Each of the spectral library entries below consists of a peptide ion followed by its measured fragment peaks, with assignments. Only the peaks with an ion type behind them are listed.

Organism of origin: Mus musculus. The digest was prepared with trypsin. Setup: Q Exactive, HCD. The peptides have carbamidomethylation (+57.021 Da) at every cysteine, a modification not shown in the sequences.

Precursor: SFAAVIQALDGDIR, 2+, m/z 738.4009
  175.119 [0.19] y1
  207.113 [0.28] a2
  235.108 [0.74] b2
  242.149 [0.18] int IQ
  288.203 [0.73] y2
  306.145 [0.80] b3
  377.181 [0.94] b4
  688.360 [0.20] y6
  887.452 [0.36] y8
  1000.539 [1.00] y9
Chance of being right: 0.99

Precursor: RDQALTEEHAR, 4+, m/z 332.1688
  101.072 [0.13] imm(Q)
  102.056 [0.12] imm(E)
  110.072 [1.00] imm(H)
  175.119 [0.36] y1
  192.112 [0.12] y3^2
  203.103 [0.25] int TE-28
  231.098 [0.14] int TE
  246.156 [0.16] y2
  272.136 [0.50] b2
  312.147 [0.13] y5-18^2
  371.678 [0.24] y6^2
  383.216 [0.32] y3
  400.194 [0.48] b3
  443.237 [0.20] a4
  454.205 [0.11] b4-17
  471.232 [0.28] b4
  512.260 [0.39] y4
  641.300 [0.30] y5
  742.344 [0.18] y6
Chance of being right: 0.90

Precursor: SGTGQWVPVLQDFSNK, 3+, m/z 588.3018
  129.102 [0.33] y1-18
  145.061 [0.15] b2
  147.113 [0.20] y1
  159.092 [0.16] imm(W)
  169.134 [0.31] int VP-28
  186.088 [0.18] int GQ
  197.129 [0.23] int VP
  261.156 [0.17] y2
  348.190 [0.26] y3
  524.277 [0.46] y9^2
  599.258 [0.29] b6-18
  610.284 [0.28] y5
  617.269 [0.34] b6
  698.325 [0.42] b7-18
  716.342 [0.33] b7
  738.341 [0.29] y6
  851.427 [1.00] y7
  1047.546 [0.70] y9
Chance of being right: 0.99